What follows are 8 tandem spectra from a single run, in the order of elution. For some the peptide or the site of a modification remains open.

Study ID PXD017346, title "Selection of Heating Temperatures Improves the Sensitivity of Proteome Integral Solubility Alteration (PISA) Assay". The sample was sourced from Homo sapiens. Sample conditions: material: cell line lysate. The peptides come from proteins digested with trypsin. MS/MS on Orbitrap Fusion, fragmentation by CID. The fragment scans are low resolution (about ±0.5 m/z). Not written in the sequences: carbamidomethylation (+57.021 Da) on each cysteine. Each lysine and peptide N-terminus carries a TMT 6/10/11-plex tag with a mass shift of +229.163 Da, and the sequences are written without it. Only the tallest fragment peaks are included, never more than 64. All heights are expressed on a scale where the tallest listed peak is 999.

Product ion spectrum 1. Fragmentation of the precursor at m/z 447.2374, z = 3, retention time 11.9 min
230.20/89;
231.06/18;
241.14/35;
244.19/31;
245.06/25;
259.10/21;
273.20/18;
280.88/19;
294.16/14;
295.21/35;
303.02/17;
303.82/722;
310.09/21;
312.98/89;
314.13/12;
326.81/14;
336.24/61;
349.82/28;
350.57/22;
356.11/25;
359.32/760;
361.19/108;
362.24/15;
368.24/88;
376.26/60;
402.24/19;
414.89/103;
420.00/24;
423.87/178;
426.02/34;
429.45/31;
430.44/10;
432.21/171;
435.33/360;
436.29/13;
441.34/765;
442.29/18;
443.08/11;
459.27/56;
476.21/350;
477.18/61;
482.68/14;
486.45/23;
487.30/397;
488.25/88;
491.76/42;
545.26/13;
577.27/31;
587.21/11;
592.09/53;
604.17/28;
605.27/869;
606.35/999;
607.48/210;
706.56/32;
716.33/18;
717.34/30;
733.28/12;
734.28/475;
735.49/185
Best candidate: MDEEFT(-h2o)K
Estimated confidence: 90%
Molecular formula: C54[13C]8H96N10[15N]2O18S
Assignments: 376.26 = y1, 459.27 = y2, 230.20 = y2²⁺, 606.35 = y3, 303.82 = y3²⁺, 368.24 = y4²⁺, 361.19 = b1, 476.21 = b2, 605.27 = b3, 734.28 = b4, 423.87 = y5-H2O²⁺, 432.21 = b5-H2O²⁺, 577.27 = a3, 362.24 = b1 iso1, 477.18 = b2 iso1, 607.48 = y3 iso1

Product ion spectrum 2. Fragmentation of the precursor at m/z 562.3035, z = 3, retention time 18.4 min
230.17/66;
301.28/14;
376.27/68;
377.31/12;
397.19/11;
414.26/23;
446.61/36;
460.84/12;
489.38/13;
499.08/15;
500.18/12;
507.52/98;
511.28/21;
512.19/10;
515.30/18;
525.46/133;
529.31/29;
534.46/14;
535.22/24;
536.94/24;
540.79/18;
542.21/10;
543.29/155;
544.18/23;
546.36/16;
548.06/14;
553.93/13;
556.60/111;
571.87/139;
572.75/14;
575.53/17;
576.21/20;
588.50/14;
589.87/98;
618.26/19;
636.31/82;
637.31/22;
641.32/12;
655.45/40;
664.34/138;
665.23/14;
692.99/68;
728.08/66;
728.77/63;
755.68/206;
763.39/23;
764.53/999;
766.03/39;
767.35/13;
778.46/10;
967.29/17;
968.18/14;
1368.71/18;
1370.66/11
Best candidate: ALEQQVEEMK with a sodium ion in place of a proton (+21.982 Da) (unlocalised)
Estimated confidence: 90%
Assignments: 376.27 = y1, 636.31 = y3, 571.87 = y7²⁺, 692.99 = y9²⁺, 414.26 = b2, 543.29 = b3, 525.46 = b7²⁺, 589.87 = b8²⁺, 655.45 = b9²⁺, 507.52 = y6²⁺ or y2, 556.60 = precursor-H2O³⁺, 377.31 = y1 iso1, 544.18 = b3 iso1, 637.31 = y3 iso1

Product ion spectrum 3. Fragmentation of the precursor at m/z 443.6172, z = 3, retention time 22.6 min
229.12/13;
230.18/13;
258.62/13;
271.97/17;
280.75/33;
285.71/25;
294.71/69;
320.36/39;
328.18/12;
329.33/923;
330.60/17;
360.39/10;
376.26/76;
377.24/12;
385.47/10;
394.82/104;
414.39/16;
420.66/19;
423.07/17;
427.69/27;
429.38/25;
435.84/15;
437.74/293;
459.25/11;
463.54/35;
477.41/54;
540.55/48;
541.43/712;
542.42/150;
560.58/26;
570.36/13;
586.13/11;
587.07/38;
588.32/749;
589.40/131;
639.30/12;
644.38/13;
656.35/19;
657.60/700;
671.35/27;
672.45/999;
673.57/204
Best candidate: VIVMPTT(-h2o)K
Estimated confidence: 80%
Not ruled out: VIVMPT(-h2o)TK, probability 10%
The fragments leave the site open.
Assignments under the best match: 560.58 = y3, 280.75 = y3²⁺, 657.60 = y4, 394.82 = y5²⁺, 541.43 = b3, 672.45 = b4, 477.41 = b7²⁺, 320.36 = y4-H2O²⁺, 329.33 = b1 or y4²⁺, 437.74 = precursor-H2O³⁺, 673.57 = b4 iso1

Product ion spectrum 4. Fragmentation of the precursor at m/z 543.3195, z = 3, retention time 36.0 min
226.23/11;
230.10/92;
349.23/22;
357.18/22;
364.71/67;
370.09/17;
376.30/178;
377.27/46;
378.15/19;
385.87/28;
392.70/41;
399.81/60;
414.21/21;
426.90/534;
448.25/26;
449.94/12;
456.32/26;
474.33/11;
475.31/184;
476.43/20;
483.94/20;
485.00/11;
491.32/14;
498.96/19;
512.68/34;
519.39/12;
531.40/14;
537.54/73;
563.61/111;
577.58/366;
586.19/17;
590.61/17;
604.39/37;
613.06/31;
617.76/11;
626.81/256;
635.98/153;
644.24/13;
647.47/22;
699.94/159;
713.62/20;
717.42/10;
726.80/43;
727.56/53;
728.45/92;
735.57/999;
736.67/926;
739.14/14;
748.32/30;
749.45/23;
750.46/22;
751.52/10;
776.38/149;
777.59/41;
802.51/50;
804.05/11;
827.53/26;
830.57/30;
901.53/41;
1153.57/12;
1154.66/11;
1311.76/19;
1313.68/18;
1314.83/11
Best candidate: no reliable match

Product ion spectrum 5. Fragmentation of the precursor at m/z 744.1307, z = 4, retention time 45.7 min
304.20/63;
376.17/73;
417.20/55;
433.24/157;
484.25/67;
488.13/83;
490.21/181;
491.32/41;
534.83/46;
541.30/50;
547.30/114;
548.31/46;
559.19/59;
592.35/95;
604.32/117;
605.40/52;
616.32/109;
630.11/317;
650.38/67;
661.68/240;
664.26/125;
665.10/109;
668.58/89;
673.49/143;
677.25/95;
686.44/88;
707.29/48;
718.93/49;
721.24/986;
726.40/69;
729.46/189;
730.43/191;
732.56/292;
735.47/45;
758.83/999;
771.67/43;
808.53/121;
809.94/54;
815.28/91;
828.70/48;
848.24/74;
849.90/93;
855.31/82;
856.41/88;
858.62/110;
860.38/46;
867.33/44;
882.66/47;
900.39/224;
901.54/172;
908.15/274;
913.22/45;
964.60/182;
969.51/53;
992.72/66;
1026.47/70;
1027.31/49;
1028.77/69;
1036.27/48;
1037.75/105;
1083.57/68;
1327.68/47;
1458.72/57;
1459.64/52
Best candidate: ESGFSYPNFSLPAAN(deam)GLSSGVGGGGGK
Estimated confidence: 65%
Assignments: 376.17 = y1, 433.24 = y2, 490.21 = y3, 547.30 = y4, 604.32 = y5, 758.83 = y16²⁺, 815.28 = y17²⁺, 858.62 = y18²⁺, 1037.75 = y21²⁺, 650.38 = b4, 900.39 = b6, 673.49 = b10²⁺, 1458.72 = b11, 1026.47 = b18-H2O²⁺, 630.11 = b9²⁺ or y13-H2O²⁺, 491.32 = y3 iso1, 548.31 = y4 iso1, 605.40 = y5 iso1, 1459.64 = b11 iso1

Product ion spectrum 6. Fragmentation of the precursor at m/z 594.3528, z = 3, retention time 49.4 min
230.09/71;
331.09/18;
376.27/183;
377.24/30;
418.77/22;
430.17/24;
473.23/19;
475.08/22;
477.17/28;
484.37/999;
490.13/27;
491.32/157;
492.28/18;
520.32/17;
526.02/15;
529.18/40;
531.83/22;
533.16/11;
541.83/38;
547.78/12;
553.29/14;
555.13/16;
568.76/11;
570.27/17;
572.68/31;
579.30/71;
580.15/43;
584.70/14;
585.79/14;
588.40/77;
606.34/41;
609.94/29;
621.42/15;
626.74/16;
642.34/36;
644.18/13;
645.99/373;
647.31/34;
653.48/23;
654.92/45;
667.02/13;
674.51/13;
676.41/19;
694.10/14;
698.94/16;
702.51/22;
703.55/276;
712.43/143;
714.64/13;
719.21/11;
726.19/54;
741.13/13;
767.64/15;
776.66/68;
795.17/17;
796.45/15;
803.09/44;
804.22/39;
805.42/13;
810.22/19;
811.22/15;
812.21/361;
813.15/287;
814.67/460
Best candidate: TVVLGDLLIDDK plus a sodium ion in place of a proton (+21.982 Da), site not determined
Estimated confidence: 90%
Assignments: 376.27 = y1, 491.32 = y2, 606.34 = y3, 541.83 = y7²⁺, 642.34 = b4, 418.77 = b6²⁺, 531.83 = b8²⁺, 645.99 = b10²⁺, 703.55 = b11²⁺, 377.24 = y1 iso1, 492.28 = y2 iso1

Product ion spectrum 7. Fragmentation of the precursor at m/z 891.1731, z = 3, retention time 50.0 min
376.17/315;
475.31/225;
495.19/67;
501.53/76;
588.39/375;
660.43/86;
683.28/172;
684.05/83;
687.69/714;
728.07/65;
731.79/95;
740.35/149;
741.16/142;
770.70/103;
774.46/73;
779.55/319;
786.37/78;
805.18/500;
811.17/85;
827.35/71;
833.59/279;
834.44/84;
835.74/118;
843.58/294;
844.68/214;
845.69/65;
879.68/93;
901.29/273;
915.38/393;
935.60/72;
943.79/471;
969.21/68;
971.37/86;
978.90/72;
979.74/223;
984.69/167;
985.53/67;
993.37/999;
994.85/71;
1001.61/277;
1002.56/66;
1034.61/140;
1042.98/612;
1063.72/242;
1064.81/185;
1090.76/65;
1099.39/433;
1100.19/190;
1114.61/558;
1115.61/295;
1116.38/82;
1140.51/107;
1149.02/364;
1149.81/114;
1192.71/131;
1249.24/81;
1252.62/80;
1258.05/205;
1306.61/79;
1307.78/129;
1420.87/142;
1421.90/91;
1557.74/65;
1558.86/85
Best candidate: ISMVNNIIHNNEGYGVVLVK
Estimated confidence: 99%
Molecular formula: C114[13C]8H201N29[15N]2O33S
Assignments: 376.17 = y1, 475.31 = y2, 588.39 = y3, 843.58 = y6, 1063.72 = y8, 1192.71 = y9, 1306.61 = y10, 1420.87 = y11, 1557.74 = y12, 779.55 = y12²⁺, 660.43 = b4, 774.46 = b5, 1001.61 = b7, 1114.61 = b8, 683.28 = b10²⁺, 740.35 = b11²⁺, 805.18 = b12²⁺, 833.59 = b13²⁺, 915.38 = b14²⁺, 943.79 = b15²⁺, 993.37 = b16²⁺, 1042.98 = b17²⁺, 1099.39 = b18²⁺, 1149.02 = b19²⁺, 1002.56 = b7 iso1, 1064.81 = y8 iso1, 1115.61 = b8 iso1, 1421.90 = y11 iso1

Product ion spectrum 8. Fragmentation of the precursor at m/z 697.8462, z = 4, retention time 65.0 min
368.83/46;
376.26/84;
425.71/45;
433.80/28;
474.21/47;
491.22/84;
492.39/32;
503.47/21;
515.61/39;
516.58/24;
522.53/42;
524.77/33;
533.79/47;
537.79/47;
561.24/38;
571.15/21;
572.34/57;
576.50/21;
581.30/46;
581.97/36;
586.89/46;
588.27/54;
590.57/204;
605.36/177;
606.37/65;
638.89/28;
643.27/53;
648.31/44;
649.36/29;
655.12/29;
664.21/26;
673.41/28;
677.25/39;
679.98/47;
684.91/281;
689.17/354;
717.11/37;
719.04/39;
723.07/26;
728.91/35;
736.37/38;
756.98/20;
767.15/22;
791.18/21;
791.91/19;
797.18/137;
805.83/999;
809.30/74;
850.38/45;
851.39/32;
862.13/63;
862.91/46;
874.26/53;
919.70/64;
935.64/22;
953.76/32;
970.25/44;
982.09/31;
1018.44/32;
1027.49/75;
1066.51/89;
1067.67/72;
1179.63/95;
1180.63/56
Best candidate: LMSSN(deam)STDLPLNIECFMNDK
Estimated confidence: 90%
Molecular formula: C113[13C]8H196N26[15N]2O40S3
Assignments: 376.26 = y1, 491.22 = y2, 605.36 = y3, 736.37 = y4, 805.83 = y11²⁺, 862.13 = y12²⁺, 561.24 = b3, 648.31 = b4, 850.38 = b6, 1066.51 = b8, 1179.63 = b9, 590.57 = b9²⁺, 588.27 = y3-NH3, 797.18 = y11-NH3²⁺, 492.39 = y2 iso1, 606.37 = y3 iso1, 851.39 = b6 iso1, 1067.67 = b8 iso1, 1180.63 = b9 iso1